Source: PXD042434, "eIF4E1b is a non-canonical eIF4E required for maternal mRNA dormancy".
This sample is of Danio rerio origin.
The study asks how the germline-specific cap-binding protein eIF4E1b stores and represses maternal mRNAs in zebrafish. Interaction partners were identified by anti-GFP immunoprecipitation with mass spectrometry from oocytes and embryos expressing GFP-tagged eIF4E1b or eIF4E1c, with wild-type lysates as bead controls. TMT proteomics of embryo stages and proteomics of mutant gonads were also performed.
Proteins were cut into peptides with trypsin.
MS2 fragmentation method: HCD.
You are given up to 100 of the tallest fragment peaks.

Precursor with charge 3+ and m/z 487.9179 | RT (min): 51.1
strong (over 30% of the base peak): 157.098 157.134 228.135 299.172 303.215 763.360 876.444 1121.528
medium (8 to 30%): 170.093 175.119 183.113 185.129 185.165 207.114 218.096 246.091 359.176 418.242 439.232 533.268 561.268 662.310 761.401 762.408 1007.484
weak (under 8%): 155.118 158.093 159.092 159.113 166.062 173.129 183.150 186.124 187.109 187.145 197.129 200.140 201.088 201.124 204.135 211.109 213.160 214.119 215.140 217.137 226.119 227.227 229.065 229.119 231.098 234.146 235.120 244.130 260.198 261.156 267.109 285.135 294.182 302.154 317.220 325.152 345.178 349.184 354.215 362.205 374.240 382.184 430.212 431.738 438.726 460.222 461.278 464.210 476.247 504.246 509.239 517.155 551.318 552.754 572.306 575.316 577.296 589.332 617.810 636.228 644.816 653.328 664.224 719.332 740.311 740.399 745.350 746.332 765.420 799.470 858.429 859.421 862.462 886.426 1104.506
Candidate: GVAINMITEDDKR [99%]
PTMs: none
Monoisotopic mass: 1460.7293 Da
Precursor error: +1.7 ppm
Matched intensity: 69%
Backbone bonds with an ion: 11 of 12
Protein's organism: Danio rerio
Order not fixed by the main ion series: G1-V2
Assignments: 763.360 y6; 876.444 y7; 303.215 y2; 157.134 int(AI-CO); 157.098 b2; 299.172 int(AIN); 228.135 b3; 1121.528 y9; 175.119 y1; 1007.484 y8; 218.096 int(NM-CO); 246.091 int(NM); 185.129 int(AI); 662.310 y5; 359.176 int(INM); 561.268 y9^2+; 418.242 y3; 533.268 y4; 504.246 y8^2+; 382.184 y6^2+; 430.212 y7-NH3^2+; 438.726 y7^2+; 1104.506 y9-NH3; 215.140 int(IT); 197.129 int(IT-H2O); 746.332 y6-NH3; 617.810 y10^2+; 745.350 y6-H2O; 858.429 y7-H2O; 200.140 a3; 552.754 y9-NH3^2+; 653.328 y11^2+; 187.145 int(IT-CO); 859.421 y7-NH3; 244.130 int(DK); 231.098 int(TE); 644.816 y11-NH3^2+; 158.093 y1-NH3; 460.222 int(NMIT)